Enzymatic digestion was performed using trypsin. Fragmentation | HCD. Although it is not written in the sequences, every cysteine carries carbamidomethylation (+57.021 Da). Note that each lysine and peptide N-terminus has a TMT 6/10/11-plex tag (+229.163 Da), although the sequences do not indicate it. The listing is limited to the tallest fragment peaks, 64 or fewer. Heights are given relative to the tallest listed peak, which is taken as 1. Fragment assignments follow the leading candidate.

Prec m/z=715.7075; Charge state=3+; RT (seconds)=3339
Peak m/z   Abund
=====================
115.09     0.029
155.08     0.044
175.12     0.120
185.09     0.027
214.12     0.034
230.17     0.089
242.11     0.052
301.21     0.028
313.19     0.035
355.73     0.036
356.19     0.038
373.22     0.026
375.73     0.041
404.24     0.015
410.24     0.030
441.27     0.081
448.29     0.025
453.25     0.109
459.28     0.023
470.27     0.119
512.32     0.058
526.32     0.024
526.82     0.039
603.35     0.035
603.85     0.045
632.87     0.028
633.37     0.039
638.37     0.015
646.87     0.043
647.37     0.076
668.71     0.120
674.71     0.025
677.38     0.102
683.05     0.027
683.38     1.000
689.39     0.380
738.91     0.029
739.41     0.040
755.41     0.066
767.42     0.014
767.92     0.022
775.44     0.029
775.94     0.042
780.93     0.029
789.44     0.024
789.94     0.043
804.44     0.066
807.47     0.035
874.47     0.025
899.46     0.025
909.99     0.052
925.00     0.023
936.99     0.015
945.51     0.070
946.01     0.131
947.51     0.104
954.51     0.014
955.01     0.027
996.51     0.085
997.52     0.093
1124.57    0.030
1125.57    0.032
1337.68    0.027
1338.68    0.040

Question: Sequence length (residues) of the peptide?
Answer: 20 residues long.

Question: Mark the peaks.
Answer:
y1	175.12
y3	373.22
y4	470.27
y7	755.41
y9	899.46
y10	996.51
y12	1124.57
y15	1337.68
b1	301.21
y3-NH3	356.19
y4-NH3	453.25
b3-H3PO4	441.27
b5-H3PO4^2	355.73
b10-H3PO4^2	526.32
b12-H3PO4^2	603.35
b13-H3PO4^2	646.87
b15-H3PO4^2	738.91
b16-H3PO4^2	789.44
precursor-H3PO4^3	683.05
internal GGV	214.12
internal PGS	242.11
whole tag	230.17
b12-H3PO4^2 M+1	603.85
b15-H3PO4^2 M+1	739.41
b16-H3PO4^2 M+1	789.94
y10 M+1	997.52
y12 M+1	1125.57
y15 M+1	1338.68

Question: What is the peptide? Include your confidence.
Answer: {"AAS[Phospho]LRGGVGAPGSPSTPPTR": "high"}

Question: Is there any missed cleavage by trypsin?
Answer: 1 altogether: after R5.

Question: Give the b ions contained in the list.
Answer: b1.

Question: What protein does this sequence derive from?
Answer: Protein phosphatase 1H (Ppm1h, Q3UYC0), residues 208 to 227.

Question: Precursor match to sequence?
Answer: Using the theoretical m/z of 715.7054, one obtains an error of +3.0 ppm.